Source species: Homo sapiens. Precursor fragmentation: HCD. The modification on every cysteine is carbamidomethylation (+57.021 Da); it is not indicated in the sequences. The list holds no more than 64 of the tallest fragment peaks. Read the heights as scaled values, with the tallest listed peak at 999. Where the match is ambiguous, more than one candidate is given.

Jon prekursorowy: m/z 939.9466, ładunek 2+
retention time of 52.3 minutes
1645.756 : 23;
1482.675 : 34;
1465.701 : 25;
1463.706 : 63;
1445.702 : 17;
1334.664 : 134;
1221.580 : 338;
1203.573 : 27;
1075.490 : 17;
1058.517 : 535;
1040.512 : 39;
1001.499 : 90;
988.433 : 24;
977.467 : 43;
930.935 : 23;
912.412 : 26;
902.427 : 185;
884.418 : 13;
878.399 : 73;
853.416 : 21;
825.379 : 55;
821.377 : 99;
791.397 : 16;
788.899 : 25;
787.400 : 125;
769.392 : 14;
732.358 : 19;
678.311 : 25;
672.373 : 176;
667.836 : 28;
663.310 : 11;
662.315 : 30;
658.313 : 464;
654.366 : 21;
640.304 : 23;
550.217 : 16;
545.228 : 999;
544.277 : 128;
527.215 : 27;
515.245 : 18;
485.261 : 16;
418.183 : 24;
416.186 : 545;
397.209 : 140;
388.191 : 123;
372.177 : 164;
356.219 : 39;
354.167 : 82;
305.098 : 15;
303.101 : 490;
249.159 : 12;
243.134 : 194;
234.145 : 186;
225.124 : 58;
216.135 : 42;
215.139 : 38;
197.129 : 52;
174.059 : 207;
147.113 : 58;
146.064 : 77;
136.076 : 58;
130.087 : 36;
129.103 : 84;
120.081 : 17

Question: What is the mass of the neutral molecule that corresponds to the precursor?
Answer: A neutral mass of 1877.879 Da follows from (m/z − 1.00728) × 2.

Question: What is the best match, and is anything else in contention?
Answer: [Acetyl]-MELELYGVDDKFYSK
Confidence in the match: 99%

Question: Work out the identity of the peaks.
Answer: 147.113 y(1), 234.145 y(2), 397.209 y(3), 544.277 y(4), 672.373 y(5), 787.400 y(6), 902.427 y(7), 1001.499 y(8), 1058.517 y(9), 1221.580 y(10), 1334.664 y(11), 667.836 y(11)^2, 1463.706 y(12), 732.358 y(12)^2, 788.899 y(13)^2, 853.416 y(14)^2, 174.059 b(1), 303.101 b(2), 416.186 b(3), 545.228 b(4), 658.313 b(5), 821.377 b(6), 878.399 b(7), 977.467 b(8), 1482.675 b(12), 1645.756 b(13), 129.103 y(1)-H2O, 130.087 y(1)-NH3, 216.135 y(2)-H2O, 654.366 y(5)-H2O, 769.392 y(6)-H2O, 884.418 y(7)-H2O, 1040.512 y(9)-H2O, 1203.573 y(10)-H2O, 1445.702 y(12)-H2O, 527.215 b(4)-H2O, 640.304 b(5)-H2O, 146.064 a(1), 388.191 a(3), 930.935 precursor-H2O^2, 215.139 int EL-CO, 225.124 int EL-H2O, 243.134 int EL, 354.167 int ELE-H2O, 356.219 int LEL, 372.177 int ELE, 485.261 int ELEL, 120.081 immonium F, 136.076 immonium Y

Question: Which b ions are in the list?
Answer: b1, b2, b3, b4, b5, b6, b7, b8, b12 and b13.